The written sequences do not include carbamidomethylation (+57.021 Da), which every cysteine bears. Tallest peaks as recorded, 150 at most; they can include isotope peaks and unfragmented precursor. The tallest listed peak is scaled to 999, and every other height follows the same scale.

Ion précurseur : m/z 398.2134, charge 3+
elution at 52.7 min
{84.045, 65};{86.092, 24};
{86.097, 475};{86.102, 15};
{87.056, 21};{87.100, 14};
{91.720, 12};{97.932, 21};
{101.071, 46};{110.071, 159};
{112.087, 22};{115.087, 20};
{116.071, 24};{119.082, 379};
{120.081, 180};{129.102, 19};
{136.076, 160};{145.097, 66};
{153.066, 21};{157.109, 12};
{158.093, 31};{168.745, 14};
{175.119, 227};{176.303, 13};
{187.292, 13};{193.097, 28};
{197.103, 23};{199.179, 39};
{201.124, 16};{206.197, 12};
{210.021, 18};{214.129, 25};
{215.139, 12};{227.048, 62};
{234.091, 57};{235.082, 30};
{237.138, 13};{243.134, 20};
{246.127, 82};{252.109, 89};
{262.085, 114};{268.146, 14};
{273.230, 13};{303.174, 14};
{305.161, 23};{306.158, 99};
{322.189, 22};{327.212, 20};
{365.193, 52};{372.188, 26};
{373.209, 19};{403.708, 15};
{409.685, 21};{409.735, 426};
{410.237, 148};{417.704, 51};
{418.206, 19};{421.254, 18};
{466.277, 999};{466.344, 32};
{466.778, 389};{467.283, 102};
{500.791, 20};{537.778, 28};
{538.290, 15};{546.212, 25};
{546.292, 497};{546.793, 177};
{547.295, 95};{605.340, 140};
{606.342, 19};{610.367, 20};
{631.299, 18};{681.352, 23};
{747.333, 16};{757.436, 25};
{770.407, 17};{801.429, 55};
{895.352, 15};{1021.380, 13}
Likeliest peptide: TCLGRPSVFR
Probability: 0.99
Alternatives: nothing close
Modified residues: only the fixed ones
Chemical formula: C51H85N17O14S
Precursor mass error: +0.1 ppm
Share of listed intensity explained: 67%
Backbone bonds with an ion: 7 of 9
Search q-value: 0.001
Cleavage: one end was not made by the enzyme
Stretches of unproven order: G4-R5, P6-S7
Ions assigned:
86.097,imm L/I
87.100,imm L/I iso1
112.087,imm R-NH3
120.081,imm F
157.109,y1-H2O
158.093,y1-NH3
175.119,y1
214.129,int. GR
234.091,a2
262.085,b2
303.174,y5++
305.161,y2-NH3
322.189,y2
327.212,int. LGR
409.735,y7++
410.237,y7++ iso1
421.254,y3
466.277,y8++
466.778,y8++ iso1
467.283,y8++ iso2
537.778,y9-NH3++
546.292,y9++
546.793,y9++ iso1
547.295,y9++ iso2
605.340,y5
606.342,y5 iso1
801.429,y7-NH3

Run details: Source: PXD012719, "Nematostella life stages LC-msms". Sample: Nematostella vectensis. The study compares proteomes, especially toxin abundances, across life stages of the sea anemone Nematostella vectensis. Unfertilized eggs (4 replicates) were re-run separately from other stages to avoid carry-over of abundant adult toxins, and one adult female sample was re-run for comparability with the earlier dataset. The peptides result from digestion with trypsin. Measured on Q Exactive (HCD).